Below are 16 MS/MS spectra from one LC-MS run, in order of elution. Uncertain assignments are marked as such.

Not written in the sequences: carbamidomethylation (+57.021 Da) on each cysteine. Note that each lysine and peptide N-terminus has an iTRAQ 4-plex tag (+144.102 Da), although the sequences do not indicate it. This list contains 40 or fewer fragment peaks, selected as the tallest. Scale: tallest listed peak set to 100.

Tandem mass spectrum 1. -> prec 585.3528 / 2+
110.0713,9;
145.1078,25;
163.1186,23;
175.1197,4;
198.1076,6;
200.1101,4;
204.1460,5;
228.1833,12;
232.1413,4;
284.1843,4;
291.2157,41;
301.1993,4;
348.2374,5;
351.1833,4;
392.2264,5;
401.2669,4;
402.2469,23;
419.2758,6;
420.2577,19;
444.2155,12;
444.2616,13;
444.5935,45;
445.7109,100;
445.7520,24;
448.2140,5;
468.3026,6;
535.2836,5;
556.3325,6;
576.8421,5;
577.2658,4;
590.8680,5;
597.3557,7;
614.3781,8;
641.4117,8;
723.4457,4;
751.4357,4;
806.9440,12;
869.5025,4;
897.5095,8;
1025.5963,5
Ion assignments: 291.2157 y1, 419.2758 y2, 556.3325 y3, 869.5025 y6, 614.3781 b4, 751.4357 b5, 401.2669 y2-H2O, 402.2469 y2-NH3, 468.3026 b3-NH3, 597.3557 b4-NH3, 723.4457 a5, 576.8421 precursor-NH3^2+, 110.0713 immonium H, 145.1078 tag ion
Peptide candidates:
- RALEHQK [90%]
Precursor error: -0.8 ppm; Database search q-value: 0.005; Protein match: Programmed cell death protein 10 (PDCD10, Q9BUL8); Species: Homo sapiens

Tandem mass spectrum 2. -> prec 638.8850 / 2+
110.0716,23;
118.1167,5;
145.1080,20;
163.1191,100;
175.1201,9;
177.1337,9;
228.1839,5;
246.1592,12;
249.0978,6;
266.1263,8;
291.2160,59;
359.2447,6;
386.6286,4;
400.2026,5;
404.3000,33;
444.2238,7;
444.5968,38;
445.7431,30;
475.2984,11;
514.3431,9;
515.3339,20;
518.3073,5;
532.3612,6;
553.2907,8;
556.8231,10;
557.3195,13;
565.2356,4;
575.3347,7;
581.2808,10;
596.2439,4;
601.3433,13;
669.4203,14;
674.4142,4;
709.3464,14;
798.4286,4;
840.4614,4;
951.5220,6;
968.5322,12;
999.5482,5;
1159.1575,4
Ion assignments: -
Peptide candidates: not identified

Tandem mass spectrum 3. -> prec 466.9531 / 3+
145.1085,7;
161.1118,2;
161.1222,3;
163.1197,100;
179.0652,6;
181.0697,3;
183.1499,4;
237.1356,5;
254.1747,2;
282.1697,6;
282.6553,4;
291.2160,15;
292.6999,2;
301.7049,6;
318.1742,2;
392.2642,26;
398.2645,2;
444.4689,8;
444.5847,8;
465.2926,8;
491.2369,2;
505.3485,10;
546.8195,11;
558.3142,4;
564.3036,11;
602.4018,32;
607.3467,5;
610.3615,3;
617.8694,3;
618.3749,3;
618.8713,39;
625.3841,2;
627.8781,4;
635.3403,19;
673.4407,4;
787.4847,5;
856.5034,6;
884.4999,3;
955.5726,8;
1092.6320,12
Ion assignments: -
Peptide candidates: no peptide assigned

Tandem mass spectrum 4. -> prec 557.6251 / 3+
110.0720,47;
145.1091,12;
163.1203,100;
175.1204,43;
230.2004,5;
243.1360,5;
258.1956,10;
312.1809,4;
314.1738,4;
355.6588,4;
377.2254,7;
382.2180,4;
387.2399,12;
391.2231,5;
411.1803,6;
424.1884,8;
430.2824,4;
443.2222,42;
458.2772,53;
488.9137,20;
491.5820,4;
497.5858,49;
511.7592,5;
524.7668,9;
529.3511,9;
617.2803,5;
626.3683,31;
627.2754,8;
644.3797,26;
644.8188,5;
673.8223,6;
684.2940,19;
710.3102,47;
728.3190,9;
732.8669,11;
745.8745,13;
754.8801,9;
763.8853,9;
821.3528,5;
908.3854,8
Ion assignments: -
Peptide candidates: none found

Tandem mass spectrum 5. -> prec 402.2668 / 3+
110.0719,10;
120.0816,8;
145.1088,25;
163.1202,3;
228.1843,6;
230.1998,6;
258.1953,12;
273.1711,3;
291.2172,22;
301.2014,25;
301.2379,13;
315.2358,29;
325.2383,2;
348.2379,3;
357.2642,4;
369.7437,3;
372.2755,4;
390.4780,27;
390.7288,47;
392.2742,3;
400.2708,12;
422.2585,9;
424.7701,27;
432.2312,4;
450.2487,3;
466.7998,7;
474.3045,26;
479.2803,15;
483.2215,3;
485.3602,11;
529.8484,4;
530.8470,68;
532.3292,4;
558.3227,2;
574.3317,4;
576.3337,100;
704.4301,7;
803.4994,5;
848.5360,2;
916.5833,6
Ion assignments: 291.2172 y1, 422.2585 y2, 479.2803 y3, 576.3337 y4, 848.5360 y5, 424.7701 y5^2+, 474.3045 y6^2+, 258.1953 b1, 357.2642 b2, 315.2358 b3^2+, 392.2742 b5^2+, 558.3227 y4-H2O, 230.1998 a1, 372.2755 VK internal, 145.1088 tag ion
Peptide candidates:
- IVKPGMK [95%]
Precursor error: +3.9 ppm; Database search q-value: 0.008; Protein match: Nucleoprotein TPR (TPR, P12270); Species: Homo sapiens

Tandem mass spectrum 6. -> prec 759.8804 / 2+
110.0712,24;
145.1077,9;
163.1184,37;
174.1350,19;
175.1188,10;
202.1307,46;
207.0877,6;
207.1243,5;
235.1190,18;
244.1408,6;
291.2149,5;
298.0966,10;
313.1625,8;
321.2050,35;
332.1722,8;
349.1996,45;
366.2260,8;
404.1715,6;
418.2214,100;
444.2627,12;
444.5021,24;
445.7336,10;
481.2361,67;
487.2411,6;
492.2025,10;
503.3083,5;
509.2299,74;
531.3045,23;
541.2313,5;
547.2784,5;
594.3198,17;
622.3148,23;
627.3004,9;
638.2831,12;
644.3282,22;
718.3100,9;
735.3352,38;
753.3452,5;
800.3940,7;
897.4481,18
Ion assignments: -
Peptide candidates: unknown

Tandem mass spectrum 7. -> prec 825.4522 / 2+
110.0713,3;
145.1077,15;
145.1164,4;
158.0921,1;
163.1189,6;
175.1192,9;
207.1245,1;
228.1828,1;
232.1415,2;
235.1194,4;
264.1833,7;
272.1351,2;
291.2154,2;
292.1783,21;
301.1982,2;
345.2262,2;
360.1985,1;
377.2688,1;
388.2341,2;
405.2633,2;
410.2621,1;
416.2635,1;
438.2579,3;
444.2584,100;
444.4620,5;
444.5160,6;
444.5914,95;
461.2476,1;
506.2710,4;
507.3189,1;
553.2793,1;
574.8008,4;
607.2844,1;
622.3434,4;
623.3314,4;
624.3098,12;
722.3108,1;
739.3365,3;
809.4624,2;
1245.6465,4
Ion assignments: 175.1192 y1, 360.1985 y3, 461.2476 y4, 624.3098 y5, 739.3365 y6, 506.2710 y7^2+, 574.8008 y8^2+, 1245.6465 y9, 623.3314 y9^2+, 292.1783 b1, 405.2633 b2, 158.0921 y1-NH3, 272.1351 y2-NH3, 607.2844 y5-NH3, 722.3108 y6-NH3, 264.1833 a1, 377.2688 a2, 507.3189 PHK internal, 622.3434 PHKD internal, 110.0713 immonium H, 145.1077 tag ion
Peptide candidates:
- FIPHKDYTANR [99%]
Precursor error: -1.9 ppm; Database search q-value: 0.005; Protein match: Mini-chromosome maintenance complex-binding protein (MCMBP, Q9BTE3); Species: Homo sapiens

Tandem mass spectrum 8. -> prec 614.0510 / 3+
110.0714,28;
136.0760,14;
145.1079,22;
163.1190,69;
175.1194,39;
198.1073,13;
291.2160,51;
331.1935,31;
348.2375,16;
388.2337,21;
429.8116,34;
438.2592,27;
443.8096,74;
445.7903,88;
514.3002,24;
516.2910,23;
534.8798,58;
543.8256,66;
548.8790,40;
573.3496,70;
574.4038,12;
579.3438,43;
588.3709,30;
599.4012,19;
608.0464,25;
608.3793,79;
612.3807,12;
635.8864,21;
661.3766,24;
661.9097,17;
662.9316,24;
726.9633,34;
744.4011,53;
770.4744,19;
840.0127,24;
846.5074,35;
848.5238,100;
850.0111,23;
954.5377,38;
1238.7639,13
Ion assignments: 175.1194 y1, 388.2337 y4, 516.2910 y5, 744.4011 y7, 954.5377 y9, 770.4744 y13^2+, 443.8096 b5^2+, 548.8790 b7^2+, 662.9316 b9^2+, 726.9633 b10^2+, 608.0464 precursor-H2O^3+, 608.3793 precursor-NH3^3+, 612.3807 KPIE internal, 145.1079 tag ion
Peptide candidates:
- RILSKPIEVQVGGR [90%]
Precursor error: +0.8 ppm; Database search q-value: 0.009; Protein match: Probable ATP-dependent RNA helicase DDX46 (DDX46, Q7L014); Species: Homo sapiens

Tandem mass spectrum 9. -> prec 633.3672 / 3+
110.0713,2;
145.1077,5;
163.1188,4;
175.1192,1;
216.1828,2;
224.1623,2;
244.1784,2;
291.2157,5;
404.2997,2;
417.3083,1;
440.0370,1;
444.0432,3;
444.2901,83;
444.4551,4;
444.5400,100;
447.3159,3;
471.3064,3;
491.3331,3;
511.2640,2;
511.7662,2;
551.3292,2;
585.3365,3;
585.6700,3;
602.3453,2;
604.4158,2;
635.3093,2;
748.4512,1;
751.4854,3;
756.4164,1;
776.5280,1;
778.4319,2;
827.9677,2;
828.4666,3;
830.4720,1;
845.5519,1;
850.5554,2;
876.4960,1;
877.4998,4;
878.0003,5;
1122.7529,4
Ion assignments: -
Peptide candidates: unassigned

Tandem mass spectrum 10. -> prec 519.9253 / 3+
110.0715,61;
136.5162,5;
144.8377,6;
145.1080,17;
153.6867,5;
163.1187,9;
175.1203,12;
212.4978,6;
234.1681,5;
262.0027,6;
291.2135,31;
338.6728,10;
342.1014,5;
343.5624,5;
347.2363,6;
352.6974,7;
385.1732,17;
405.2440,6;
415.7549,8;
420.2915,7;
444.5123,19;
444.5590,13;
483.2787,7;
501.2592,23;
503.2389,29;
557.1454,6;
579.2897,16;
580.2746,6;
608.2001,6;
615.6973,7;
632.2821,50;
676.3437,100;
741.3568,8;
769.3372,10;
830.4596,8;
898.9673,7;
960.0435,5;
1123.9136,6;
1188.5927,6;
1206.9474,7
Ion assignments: 175.1203 y1, 579.2897 y5, 676.3437 y6, 338.6728 y6^2+, 503.2389 b3, 632.2821 b4, 769.3372 b5, 385.1732 b5^2+, 110.0715 immonium H, 145.1080 tag ion
Peptide candidates:
- WGDEHIPGSPYR [85%]
Precursor error: +3.0 ppm; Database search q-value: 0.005; Protein match: Filamin-A (FLNA, P21333); Species: Homo sapiens

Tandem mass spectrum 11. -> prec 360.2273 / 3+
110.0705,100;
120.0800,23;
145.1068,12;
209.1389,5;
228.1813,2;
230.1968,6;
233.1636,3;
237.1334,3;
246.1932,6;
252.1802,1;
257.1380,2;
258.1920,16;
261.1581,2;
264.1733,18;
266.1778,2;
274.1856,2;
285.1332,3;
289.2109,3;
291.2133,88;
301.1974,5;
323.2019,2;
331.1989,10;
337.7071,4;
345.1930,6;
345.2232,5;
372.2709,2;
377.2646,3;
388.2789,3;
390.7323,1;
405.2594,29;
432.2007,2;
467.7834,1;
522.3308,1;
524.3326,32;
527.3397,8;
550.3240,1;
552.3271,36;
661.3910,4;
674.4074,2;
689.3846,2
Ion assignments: -
Peptide candidates: no reliable match

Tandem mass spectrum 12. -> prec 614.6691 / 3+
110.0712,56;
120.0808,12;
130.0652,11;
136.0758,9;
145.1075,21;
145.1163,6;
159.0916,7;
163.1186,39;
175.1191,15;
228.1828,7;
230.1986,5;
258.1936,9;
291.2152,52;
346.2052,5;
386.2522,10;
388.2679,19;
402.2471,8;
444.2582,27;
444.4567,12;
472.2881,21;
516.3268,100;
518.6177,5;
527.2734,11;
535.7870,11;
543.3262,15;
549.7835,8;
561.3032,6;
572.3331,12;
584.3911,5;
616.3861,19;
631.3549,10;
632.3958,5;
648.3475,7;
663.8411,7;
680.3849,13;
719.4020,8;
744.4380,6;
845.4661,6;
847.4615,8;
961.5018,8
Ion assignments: 291.2152 y1, 516.3268 y3, 631.3549 y4, 744.4380 y5, 258.1936 b1, 386.2522 b2, 572.3331 b3, 719.4020 b4, 847.4615 b5, 961.5018 b6, 549.7835 b7^2+, 663.8411 b9^2+, 402.2471 y2-NH3, 230.1986 a1, 110.0712 immonium H, 120.0808 immonium F, 159.0916 immonium W, 145.1075 tag ion
Peptide candidates:
- LQWFQNHLDPQK [99%]
Precursor error: +1.5 ppm; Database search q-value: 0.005; Protein match: Translation machinery-associated protein 16 (TMA16, Q96EY4); Species: Homo sapiens

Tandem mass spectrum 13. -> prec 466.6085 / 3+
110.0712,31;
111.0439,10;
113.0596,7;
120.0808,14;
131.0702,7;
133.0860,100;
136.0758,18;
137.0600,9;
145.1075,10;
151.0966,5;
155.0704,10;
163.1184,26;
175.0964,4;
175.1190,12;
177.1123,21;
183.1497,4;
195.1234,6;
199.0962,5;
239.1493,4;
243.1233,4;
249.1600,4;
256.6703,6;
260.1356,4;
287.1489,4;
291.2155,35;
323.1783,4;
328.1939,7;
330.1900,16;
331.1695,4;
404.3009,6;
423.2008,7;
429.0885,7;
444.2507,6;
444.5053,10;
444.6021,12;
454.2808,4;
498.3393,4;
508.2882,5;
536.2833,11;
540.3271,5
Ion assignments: 145.1075 tag ion
Peptide candidates:
- SVILQGSGVSPLP [60%]
- SYSRLENLK [15%]
The evidence is split between these peptides.

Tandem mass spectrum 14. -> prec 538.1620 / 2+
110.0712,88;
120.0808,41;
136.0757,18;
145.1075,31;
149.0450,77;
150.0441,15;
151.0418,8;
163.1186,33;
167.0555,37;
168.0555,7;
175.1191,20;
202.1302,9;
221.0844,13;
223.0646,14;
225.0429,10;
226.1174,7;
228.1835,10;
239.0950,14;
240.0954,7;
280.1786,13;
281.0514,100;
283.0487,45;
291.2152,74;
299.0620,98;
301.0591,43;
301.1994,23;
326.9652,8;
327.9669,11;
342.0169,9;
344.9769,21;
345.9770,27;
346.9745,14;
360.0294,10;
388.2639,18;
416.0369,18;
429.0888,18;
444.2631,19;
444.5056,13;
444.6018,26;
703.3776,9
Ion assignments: -
Peptide candidates: unknown

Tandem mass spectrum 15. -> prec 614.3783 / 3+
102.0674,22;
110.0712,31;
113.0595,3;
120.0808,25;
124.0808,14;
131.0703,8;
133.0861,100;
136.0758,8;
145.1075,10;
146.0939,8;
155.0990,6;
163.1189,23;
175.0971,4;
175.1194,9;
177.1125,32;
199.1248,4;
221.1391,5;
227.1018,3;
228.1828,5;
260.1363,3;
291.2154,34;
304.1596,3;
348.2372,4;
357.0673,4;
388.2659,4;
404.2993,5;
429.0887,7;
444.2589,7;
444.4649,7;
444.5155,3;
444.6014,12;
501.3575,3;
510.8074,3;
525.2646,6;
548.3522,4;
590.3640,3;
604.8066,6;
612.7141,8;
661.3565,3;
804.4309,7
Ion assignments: -
Peptide candidates: not identified

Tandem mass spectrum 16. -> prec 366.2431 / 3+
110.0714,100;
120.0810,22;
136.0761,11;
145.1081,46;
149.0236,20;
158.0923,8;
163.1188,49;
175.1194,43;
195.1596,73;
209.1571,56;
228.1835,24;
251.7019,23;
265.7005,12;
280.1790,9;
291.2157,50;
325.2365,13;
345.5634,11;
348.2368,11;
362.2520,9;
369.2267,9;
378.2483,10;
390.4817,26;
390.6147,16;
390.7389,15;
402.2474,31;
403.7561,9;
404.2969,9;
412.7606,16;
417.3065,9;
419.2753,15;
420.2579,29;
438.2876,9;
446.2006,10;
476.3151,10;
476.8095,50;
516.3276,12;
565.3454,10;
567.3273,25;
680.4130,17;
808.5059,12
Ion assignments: -
Peptide candidates: no reliable match

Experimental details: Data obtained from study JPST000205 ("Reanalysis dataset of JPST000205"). The sample derives from Homo sapiens. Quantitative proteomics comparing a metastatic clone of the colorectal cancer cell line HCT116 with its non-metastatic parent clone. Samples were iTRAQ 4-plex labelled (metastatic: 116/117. The sample: strain: HCT116; material: cells; health: colorectal cancer; itraq mix: metastatic clone (116, 117) vs non-metastatic parent clone (114, 115). Enzyme: trypsin. Run on LTQ Orbitrap Velos.